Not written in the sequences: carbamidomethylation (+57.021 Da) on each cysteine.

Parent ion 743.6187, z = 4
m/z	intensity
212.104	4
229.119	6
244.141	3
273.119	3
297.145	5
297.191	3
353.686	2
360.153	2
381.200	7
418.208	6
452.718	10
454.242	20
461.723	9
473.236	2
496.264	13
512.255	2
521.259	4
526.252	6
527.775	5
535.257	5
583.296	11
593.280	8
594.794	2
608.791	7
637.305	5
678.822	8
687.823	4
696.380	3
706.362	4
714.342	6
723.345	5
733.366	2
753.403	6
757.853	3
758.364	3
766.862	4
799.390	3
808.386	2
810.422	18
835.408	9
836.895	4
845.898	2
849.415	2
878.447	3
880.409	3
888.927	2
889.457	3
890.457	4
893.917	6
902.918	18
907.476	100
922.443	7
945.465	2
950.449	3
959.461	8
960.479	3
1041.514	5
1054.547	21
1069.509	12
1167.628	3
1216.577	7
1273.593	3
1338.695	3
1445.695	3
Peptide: SRHPDLESFFGTASTGNIFPGGLSPSHR
P(correct): 99%
Also possible: none
Modifications: none
Formula: C131H195N39O41
Matched intensity: 92%
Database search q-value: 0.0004
Precursor neutral mass: 2970.446 Da
Order taken from the database: S1-R2, P4-D5, P25-R28
Marked peaks:
212.104: int(PGG)
229.119: int(DL)
244.141: b(2)
273.119: int(TGN)
297.145: b(5)^2
353.686: b(6)^2
360.153: int(STGN)
381.200: b(3)
418.208: b(7)^2
452.718: b(8)-H2O^2
454.242: y(9)^2
461.723: b(8)^2
496.264: y(4)
526.252: b(9)-H2O^2
527.775: y(10)^2
535.257: b(9)^2
583.296: y(5)
593.280: b(5)
608.791: b(10)^2
637.305: b(11)^2
678.822: b(12)-H2O^2
687.823: b(12)^2
696.380: y(6)
706.362: b(6)
714.342: b(13)-H2O^2
723.345: b(13)^2
753.403: y(7)
757.853: b(14)-H2O^2
766.862: b(14)^2
808.386: b(15)-H2O^2
810.422: y(8)
835.408: b(7)
836.895: b(16)-H2O^2
845.898: b(16)^2
878.447: y(18)^2
889.457: y(9)-H2O
890.457: y(9)-NH3
893.917: b(17)-H2O^2
902.918: b(17)^2
907.476: y(9)
922.443: b(8)
950.449: b(18)-H2O^2
959.461: b(18)^2
1041.514: a(9)
1054.547: y(10)
1069.509: b(9)
1167.628: y(11)
1216.577: b(10)
1273.593: b(11)
1338.695: y(13)
1445.695: b(13)

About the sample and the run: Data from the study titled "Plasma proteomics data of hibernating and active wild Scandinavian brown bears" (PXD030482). Sample source (organism): Ursus arctos arctos. Conditions of this sample: material: blood plasma (EDTA); extract: 50K MWCO filter permeate. Proteins were digested with trypsin. Instrument and fragmentation method: Q Exactive HF, HCD.